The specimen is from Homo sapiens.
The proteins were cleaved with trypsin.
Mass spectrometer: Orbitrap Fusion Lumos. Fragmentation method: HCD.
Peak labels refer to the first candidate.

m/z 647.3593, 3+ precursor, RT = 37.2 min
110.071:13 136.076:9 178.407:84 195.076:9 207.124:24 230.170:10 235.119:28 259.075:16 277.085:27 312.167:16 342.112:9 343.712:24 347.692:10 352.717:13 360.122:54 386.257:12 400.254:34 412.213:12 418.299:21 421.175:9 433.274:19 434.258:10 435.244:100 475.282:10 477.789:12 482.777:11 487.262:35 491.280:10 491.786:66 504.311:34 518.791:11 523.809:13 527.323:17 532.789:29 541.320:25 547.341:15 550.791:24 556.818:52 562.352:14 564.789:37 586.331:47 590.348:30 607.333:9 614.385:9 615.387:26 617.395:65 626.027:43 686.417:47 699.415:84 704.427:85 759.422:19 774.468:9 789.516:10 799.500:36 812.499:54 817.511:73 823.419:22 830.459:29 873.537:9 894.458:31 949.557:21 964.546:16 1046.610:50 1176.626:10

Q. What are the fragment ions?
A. 487.26 [y5]; 586.33 [y6]; 699.42 [y7]; 812.50 [y8]; 949.56 [y9]; 475.28 [y9^2]; 1046.61 [y10]; 523.81 [y10^2]; 418.30 [b1]; 547.34 [b2]; 823.42 [b4]; 894.46 [b5]; 564.79 [b7^2]; 312.17 [y3-NH3]; 759.42 [b4-CH4SO]; 830.46 [b5-CH4SO]; 626.03 [p-CH4SO^3]; 110.07 [Imm-H]

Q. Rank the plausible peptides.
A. (+304.21)-LQ(+0.98)M(+15.99)EAPHIIVGTPGR
Probability correct: 99%
Competing matches: none in contention